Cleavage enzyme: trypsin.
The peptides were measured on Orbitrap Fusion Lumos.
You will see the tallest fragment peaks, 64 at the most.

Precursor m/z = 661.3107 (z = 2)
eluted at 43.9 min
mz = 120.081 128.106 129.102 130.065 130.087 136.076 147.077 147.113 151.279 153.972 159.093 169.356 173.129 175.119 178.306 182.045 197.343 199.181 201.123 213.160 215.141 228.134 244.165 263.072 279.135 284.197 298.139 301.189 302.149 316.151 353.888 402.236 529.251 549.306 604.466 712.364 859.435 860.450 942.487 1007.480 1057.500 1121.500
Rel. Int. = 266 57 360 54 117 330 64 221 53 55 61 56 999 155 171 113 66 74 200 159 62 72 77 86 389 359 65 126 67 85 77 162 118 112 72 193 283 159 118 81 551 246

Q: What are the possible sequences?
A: TVDM(ox)FYFTGPK, 0.99

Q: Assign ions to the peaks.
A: [(120.081, "immonium F"), (129.102, "y(1)-H2O+"), (130.087, "y(1)-NH3+"), (136.076, "immonium Y"), (147.113, "y(1)+"), (173.129, "a(2)+"), (201.123, "b(2)+"), (244.165, "y(2)+"), (263.072, "internal-DM(ox)"), (298.139, "b(3)-H2O+"), (301.189, "y(3)+"), (316.151, "b(3)+"), (402.236, "y(4)+"), (549.306, "y(5)+"), (712.364, "y(6)+"), (859.435, "y(7)+"), (1057.500, "y(9)-CH4SO+"), (1121.500, "y(9)+")]